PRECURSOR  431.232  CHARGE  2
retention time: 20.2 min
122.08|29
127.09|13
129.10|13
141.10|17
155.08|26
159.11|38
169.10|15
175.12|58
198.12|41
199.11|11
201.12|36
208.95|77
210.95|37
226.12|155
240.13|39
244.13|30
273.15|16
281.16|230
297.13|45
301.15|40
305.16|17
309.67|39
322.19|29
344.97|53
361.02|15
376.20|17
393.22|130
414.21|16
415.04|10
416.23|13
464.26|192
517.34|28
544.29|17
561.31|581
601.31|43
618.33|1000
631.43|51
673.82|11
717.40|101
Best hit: GSVGPAAFR [0.99]
PTMs: none | Elemental formula: C38H60N12O11 | Intensity explained: 84% | Bond coverage: 7 of 8 | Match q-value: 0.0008 | Protein's organism: Spironucleus salmonicida | Observed mass: 860.449 Da
Ion assignments: 618.33 (y6), 561.31 (y5), 281.16 (y5++), 464.26 (y4), 226.12 (b3-H2O), 393.22 (y3), 717.40 (y7), 175.12 (y1), 601.31 (y6-NH3), 301.15 (b4), 309.67 (y6++), 240.13 (int(PAA)), 244.13 (b3), 322.19 (y2), 155.08 (int(GP)), 376.20 (y3-NH3), 544.29 (y5-NH3), 305.16 (y2-NH3), 141.10 (int(PA-CO)), 273.15 (a4), 169.10 (int(PA)), 127.09 (int(GP-CO))

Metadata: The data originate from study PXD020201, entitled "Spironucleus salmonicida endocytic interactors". Organism: Spironucleus salmonicida. Enzyme used for proteolysis: trypsin. Mass spectrometer: Orbitrap Fusion Lumos.